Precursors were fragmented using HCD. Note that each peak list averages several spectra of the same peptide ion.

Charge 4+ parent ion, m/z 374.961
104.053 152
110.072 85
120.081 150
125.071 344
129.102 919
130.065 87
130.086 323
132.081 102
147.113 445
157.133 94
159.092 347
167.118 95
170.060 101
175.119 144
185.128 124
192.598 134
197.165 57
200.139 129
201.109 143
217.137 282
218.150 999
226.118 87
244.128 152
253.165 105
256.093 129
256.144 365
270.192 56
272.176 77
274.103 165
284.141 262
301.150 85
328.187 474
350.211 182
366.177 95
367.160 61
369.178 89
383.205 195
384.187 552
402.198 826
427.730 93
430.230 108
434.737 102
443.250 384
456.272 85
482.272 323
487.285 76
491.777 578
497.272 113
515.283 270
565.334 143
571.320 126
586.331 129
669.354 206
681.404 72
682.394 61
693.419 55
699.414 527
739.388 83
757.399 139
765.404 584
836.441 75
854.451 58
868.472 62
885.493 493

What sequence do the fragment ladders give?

The precursor ion (m/z 374.961, charge 4+) has a neutral mass of 1495.815 Da.

y series read C-terminus first; origin at water plus a proton (19.018):
y1 147.113: +128.095 = K
y2 218.150: +71.037 = A
y4 430.230: +212.080 = a gap that could be D + P
y5 586.331: +156.101 = R
y6 699.414: +113.083 = L/I
y7 885.493: +186.079 = W
Difference between MH+ and the last y ion: 611.33 = an unread stretch

Take a proton (1.007) as the start and read the b series from the N-terminus:
b2 244.128: +243.121 = a gap that could be D + K, or G + W, or R + S
b3 301.150: +57.022 = G
b4 402.198: +101.048 = T
b5 515.283: +113.085 = L/I

Joining the ladders at b 515.283 and y 885.493: 97.05 = P

These steps get as far as (243.121 Da)GTLPWLR(212.080 Da)AK, leaving the gaps open. Each L may be isoleucine.

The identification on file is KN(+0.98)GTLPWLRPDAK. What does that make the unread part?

The gap of 243.121 is KN(+0.98), calculated 243.122.
The gap of 212.080 is PD, calculated 212.080.
Whole peptide: calculated 1495.815 Da, measured 1495.815.

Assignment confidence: high
Identified fragments: 147.113 is y1, 218.150 is y2, 430.230 is y4, 586.331 is y5, 699.414 is y6, 350.211 is y6^2+, 885.493 is y7, 443.250 is y7^2+, 491.777 is y8^2+, 328.187 is y8^3+, 244.128 is b2, 301.150 is b3, 402.198 is b4, 515.283 is b5, 129.102 is y1-H2O, 130.086 is y1-NH3, 200.139 is y2-H2O, 681.404 is y6-H2O, 682.394 is y6-NH3, 868.472 is y7-NH3, 434.737 is y7-NH3^2+, 226.118 is b2-H2O, 384.187 is b4-H2O, 192.598 is b4-H2O^2+, 497.272 is b5-H2O, 487.285 is a5, 256.093 is int N(+0.98)GT-H2O, 256.144 is int PW-CO, 270.192 is int LR, 274.103 is int N(+0.98)GT, 284.141 is int PW, 456.272 is int WLR, 482.272 is int LRPD, 765.404 is int PWLRPD, 159.092 is Imm-W